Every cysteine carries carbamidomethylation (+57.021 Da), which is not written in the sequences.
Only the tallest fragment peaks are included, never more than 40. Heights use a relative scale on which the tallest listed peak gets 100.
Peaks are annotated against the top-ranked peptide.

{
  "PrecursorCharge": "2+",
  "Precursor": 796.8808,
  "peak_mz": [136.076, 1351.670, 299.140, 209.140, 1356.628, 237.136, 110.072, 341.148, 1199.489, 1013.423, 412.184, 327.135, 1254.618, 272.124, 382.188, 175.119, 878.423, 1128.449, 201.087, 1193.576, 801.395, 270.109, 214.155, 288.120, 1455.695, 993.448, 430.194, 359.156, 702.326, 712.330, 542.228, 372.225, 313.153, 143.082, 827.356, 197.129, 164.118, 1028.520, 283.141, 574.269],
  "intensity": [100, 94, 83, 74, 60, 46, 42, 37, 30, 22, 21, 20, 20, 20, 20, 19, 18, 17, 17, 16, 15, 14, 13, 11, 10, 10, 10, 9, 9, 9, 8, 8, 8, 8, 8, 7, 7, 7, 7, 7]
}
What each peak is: y1 = 175.119, y8 = 878.423, y9 = 993.448, y11 = 1193.576, y12 = 1356.628, y13 = 1455.695, b2 = 237.136, b3-H2O = 382.188, a2 = 209.140, internal-AE = 201.087, internal-SAE-H2O = 270.109, internal-SAE = 288.120, immonium H = 110.072, immonium Y = 136.076
Call: HVYSLDLSESSAER
Match probability: 90%
Modifications: none | Elemental formula: C67H105N19O26 | Share of listed intensity explained: 48% | Cleavages seen: 6 of 13 | Observed mass: 1591.747 Da | Residues the ladder does not order: S4-L5, L7-E13

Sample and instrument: Species listed for the study: Spodoptera frugiperda and Trichoplusia ni. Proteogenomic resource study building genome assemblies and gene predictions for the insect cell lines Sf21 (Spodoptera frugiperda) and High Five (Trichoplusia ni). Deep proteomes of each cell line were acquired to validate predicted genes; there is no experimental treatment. Experimental condition: strain: Sf21; material: cells; extract: tryptic peptides, high pH reversed-phase prefractionated; method: MaxQuant Andromeda peak list, HCD FTMS. The peptides result from digestion with trypsin. The peak lists were processed by MaxQuant, which moves fragments of known charge to their 1+ m/z.